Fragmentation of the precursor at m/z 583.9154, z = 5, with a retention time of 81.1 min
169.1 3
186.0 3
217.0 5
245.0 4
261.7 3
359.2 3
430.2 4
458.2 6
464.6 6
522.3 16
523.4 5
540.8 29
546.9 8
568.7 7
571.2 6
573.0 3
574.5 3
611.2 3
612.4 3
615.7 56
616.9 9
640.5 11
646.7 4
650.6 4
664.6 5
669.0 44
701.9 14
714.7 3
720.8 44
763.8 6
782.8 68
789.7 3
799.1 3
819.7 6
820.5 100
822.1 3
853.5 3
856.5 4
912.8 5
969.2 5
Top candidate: IMNVIGEPIDEKGELKTEHFLPIHR (near certain)
Molecular formula: C131H211N35O38S; Mass error: +1.1 ppm; Intensity explained: 32%; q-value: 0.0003; Taxon: Pisum sativum; Order not shown by the fragments: I1-M2, G6-E7, P8-L21, P22-R25
Fragment ions:
| m/z | ion |
|---|---|
| 522.3 | y4 |
| 261.7 | y4++ |
| 720.8 | y18+++ |
| 782.8 | y20+++ |
| 245.0 | b2 |
| 359.2 | b3 |
| 458.2 | b4 |
| 571.2 | b5 |
| 217.0 | a2 |
| 430.2 | a4 |
| 523.4 | y4 13C |

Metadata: Material from Lathyrus oleraceus was analysed. Digestion of the proteins employed trypsin. The peptide ions were fragmented by CID; the mass spectrometer was LTQ Orbitrap. Fragment m/z values are accurate only to about 0.5.